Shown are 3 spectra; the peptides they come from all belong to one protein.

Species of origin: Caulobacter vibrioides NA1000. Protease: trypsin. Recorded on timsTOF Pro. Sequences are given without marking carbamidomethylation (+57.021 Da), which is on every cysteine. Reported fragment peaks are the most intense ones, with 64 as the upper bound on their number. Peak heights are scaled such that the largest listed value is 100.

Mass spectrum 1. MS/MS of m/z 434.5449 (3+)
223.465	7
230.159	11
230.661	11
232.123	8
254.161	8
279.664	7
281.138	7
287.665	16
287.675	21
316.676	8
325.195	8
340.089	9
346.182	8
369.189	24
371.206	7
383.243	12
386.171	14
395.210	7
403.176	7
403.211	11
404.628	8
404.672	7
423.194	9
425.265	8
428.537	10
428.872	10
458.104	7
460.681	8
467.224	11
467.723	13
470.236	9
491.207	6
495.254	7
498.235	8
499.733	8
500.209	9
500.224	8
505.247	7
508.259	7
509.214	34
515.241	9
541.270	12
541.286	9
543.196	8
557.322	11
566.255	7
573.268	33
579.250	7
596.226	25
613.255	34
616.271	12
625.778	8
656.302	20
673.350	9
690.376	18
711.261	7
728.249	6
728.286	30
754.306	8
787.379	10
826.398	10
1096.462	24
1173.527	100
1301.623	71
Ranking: {"RPDEDDDRRK": "near certain"}
Assigned peaks: y_3++ +RRK 230.159, y_4++ +D 287.675, y_7++ +EDD 467.224, y_9++ +PD 573.268, b_2 +RP 254.161, b_3 +D 369.189, b_4 +E 498.235, b_5 +D 613.255, b_6 +D 728.286, b_8++ +DR 500.209, y_4-NH3 557.322, y_6-NH3 787.379, b_5-NH3 596.226, b_6-NH3 711.261, b_8-H2O++ 491.207, a_4 470.236, precursor-H2O+++ 428.537, precursor-NH3+++ 428.872, precursor 1301.623, y_7++ M+1 467.723

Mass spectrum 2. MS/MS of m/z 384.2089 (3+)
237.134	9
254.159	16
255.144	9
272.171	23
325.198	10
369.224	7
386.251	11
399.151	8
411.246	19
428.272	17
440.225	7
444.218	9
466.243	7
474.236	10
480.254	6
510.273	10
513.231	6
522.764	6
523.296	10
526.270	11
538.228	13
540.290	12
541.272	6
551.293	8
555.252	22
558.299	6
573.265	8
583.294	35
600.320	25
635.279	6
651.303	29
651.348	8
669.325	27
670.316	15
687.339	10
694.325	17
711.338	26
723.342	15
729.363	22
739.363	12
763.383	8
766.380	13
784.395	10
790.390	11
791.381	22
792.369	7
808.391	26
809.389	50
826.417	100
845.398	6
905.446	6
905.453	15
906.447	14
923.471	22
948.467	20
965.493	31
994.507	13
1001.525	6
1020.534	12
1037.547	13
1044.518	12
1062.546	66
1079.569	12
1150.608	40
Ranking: {"APRPEGDRPR": "near certain"}
Assigned peaks: y_2 +PR 272.171, y_3 +R 428.272, y_5 +GD 600.320, y_6 +E 729.363, y_7 +P 826.417, y_9 +PR 1079.569, y_9++ 540.290, b_3 +APR 325.198, b_5 +PE 551.293, b_7 +GD 723.342, b_8++ +R 440.225, y_2-H2O 254.159, y_2-NH3 255.144, y_3-NH3 411.246, y_4-NH3 526.270, y_5-NH3 583.294, y_7-NH3 809.389, y_8-NH3 965.493, y_9-NH3 1062.546, a_5 523.296, precursor 1150.608, internal-PEGD 399.151, internal-PRPE 480.254, internal-PEGDR 555.252

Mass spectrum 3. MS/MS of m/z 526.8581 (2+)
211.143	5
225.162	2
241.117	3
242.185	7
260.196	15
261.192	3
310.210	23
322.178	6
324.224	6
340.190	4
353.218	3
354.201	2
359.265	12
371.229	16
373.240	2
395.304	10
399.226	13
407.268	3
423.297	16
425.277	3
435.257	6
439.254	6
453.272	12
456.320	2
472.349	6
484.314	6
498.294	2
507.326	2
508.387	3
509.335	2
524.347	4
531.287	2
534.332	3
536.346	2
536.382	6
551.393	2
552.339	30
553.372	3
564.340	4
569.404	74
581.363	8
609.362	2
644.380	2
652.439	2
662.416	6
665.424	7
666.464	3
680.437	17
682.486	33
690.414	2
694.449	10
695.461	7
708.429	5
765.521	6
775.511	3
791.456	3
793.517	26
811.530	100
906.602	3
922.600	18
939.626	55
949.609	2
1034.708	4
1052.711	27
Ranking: {"LKELPLVIK": "near certain"}
Assigned peaks: y_2 +IK 260.196, y_3 +V 359.265, y_4 +L 472.349, y_5 +P 569.404, y_6 +L 682.486, y_7 +E 811.530, y_8 +K 939.626, b_2 +LK 242.185, b_3 +E 371.229, b_4 +L 484.314, b_5 +P 581.363, b_6 +L 694.449, b_7 +V 793.517, b_8 +I 906.602, y_8-NH3 922.600, b_2-NH3 225.162, b_3-H2O 353.218, b_3-NH3 354.201, b_5-NH3 564.340, b_7-H2O 775.511, a_4 456.320, a_5 553.372, a_7 765.521, precursor 1052.711, internal-LP 211.143, internal-PLV 310.210, internal-LPLV 423.297, internal-ELPL 453.272

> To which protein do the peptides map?
Translation initiation factor IF-2 (infB, Q9AC25).

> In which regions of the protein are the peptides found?
APRPEGDRPR (250-259), RPDEDDDRRK (349-358), LKELPLVIK (804-812).

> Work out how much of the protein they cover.
Coverage 3% (29/1009 residues).